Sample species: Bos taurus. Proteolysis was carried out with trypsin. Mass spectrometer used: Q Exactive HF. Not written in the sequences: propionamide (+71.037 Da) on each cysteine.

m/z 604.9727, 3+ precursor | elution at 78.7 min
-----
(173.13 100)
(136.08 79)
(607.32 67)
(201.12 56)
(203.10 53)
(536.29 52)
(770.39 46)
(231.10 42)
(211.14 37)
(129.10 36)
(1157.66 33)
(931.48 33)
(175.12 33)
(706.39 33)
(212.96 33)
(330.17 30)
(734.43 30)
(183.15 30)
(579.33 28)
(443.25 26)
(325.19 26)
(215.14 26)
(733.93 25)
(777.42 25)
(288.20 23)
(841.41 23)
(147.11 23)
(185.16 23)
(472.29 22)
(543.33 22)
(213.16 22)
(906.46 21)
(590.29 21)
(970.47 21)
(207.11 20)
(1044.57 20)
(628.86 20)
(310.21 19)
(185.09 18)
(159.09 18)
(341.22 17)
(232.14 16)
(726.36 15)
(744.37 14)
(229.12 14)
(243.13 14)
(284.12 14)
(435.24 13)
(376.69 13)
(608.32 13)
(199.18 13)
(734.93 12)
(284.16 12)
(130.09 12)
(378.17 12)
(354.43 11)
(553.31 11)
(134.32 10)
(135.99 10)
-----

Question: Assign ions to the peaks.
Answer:
y1	175.12
y2	288.20
y3	435.24
y4	536.29
y5	607.32
y6	770.39
y8	970.47
b2	201.12
b3	330.17
b4	443.25
b7	744.37
y4-CH4SO	472.29
y5-NH3	590.29
y6-CH4SO	706.39
y6-H2O 2+	376.69
y7-CH4SO	777.42
y8-CH4SO	906.46
b7-H2O	726.36
a2	173.13
internal-IV-CO	185.16
internal-IV	213.16
internal-EI-CO	215.14
internal-VE	229.12
internal-EI	243.13
Y immonium	136.08

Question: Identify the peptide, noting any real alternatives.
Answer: TVEIVDSVEAYATM(ox)LR (confidence 99%)

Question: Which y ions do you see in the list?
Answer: y1, y2, y3, y4, y5, y6 and y8.

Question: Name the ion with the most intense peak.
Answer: The m/z 173.13 peak is a2, meaning the first 2 residues (TV), charge 1+, minus CO.

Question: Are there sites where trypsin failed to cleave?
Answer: None were missed.

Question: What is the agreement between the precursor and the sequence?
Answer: -0.7 ppm, based on a calculated m/z of 604.9731.